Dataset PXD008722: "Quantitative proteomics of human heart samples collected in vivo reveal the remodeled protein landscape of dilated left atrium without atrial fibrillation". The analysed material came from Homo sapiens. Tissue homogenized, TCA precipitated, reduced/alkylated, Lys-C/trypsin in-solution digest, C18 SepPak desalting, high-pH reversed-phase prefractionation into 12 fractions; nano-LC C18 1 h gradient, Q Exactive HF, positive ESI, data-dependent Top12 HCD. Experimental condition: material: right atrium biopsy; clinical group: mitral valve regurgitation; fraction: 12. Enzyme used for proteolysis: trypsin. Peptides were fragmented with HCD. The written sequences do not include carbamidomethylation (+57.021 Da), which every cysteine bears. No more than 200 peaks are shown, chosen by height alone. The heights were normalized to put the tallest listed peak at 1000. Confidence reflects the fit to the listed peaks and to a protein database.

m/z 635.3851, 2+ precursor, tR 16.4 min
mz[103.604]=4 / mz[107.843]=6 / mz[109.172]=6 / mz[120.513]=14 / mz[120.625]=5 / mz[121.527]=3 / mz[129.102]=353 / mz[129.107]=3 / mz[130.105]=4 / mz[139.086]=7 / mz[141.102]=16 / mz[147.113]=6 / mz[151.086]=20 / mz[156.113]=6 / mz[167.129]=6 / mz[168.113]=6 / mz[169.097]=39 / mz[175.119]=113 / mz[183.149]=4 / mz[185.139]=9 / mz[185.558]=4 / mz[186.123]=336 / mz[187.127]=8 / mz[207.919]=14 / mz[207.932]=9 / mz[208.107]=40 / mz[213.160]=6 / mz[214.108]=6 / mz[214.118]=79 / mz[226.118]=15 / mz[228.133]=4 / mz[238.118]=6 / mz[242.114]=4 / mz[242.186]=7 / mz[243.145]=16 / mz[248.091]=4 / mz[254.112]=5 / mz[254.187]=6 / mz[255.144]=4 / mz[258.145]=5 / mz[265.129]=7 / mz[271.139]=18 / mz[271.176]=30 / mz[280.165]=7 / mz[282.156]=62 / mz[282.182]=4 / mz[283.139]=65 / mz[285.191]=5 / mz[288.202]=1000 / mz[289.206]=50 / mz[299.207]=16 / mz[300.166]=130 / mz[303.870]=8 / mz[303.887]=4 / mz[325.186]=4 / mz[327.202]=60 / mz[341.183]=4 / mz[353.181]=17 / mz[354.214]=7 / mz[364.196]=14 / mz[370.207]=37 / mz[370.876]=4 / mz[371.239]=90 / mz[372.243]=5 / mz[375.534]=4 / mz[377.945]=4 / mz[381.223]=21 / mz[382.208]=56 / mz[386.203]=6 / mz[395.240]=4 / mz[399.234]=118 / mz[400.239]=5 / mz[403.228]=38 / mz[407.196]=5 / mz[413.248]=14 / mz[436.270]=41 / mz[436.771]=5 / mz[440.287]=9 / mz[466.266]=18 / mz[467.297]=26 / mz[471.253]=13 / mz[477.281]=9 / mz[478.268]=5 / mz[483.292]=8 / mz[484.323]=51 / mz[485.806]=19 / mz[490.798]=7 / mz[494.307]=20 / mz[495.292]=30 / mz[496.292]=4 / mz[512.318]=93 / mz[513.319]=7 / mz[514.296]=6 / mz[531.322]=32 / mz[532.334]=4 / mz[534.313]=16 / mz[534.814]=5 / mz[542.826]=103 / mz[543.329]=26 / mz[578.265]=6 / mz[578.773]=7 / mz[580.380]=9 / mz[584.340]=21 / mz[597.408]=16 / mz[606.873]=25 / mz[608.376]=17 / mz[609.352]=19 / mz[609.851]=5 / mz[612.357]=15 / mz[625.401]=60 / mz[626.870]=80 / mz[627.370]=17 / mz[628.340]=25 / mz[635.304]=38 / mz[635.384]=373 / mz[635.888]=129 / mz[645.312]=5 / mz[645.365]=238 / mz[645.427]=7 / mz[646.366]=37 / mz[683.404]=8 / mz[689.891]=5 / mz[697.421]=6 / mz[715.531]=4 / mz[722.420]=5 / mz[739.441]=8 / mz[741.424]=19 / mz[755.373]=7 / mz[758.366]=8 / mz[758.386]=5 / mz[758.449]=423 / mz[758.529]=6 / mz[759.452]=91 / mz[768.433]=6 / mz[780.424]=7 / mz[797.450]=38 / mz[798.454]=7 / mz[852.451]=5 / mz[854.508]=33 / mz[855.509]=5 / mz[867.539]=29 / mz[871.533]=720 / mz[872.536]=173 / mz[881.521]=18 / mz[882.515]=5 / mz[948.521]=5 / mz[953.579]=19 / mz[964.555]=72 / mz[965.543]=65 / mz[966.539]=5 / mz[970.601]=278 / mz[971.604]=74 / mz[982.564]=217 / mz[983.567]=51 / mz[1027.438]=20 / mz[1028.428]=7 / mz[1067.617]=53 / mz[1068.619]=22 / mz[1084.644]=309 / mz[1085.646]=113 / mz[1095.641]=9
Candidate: GKNVLINKDIR
How sure: 0.99
Mods: none
Chemical formula: C55H100N18O16
Calculated monoisotopic mass: 1268.7565 Da
Protein: Calreticulin (CALR, P27797)
Peak identities: y1 (175.119); y2 (288.202); y3 (403.228); y4 (531.322); y5 (645.365); y6 (758.449); y7 (871.533); y7++ (436.270); y8 (970.601); y8++ (485.806); y9 (1084.644); y9++ (542.826); y10++ (606.873); b2 (186.123); b3 (300.166); b4 (399.234); b5 (512.318); b6 (625.401); b7 (739.441); b8 (867.539); b9 (982.564); b10 (1095.641); y2-NH3 (271.176); y3-NH3 (386.203); y4-NH3 (514.296); y5-NH3 (628.340); y6-NH3 (741.424); y7-NH3 (854.508); y8-NH3 (953.579); y9-NH3 (1067.617); y9-NH3++ (534.313); b2-H2O (168.113); b2-NH3 (169.097); b3-H2O (282.156); b3-NH3 (283.139); b4-H2O (381.223); b4-NH3 (382.208); b5-H2O (494.307); b5-NH3 (495.292); b6-NH3 (608.376); b7-NH3 (722.420); b9-H2O (964.555); b9-NH3 (965.543); a4 (371.239); a5 (484.323); a6 (597.408); p-NH3++ (626.870); p++ (635.384); int VL (213.160); int NV (214.118); int IN (228.133); int KN (243.145); int NVL (327.202); int NVLI (440.287); int INKD (471.253); b2 isotope (187.127); y2 isotope (289.206); a4 isotope (372.243); b4 isotope (400.239); y7++ isotope (436.771); b5-NH3 isotope (496.292); b5 isotope (513.319); y9-NH3++ isotope (534.814); y9++ isotope (543.329); p-NH3++ isotope (627.370); p++ isotope (635.888); y5 isotope (646.366); y6 isotope (759.452); y7-NH3 isotope (855.509); y7 isotope (872.536); b9-NH3 isotope (966.539); y8 isotope (971.604); b9 isotope (983.567); y9-NH3 isotope (1068.619); y9 isotope (1085.646)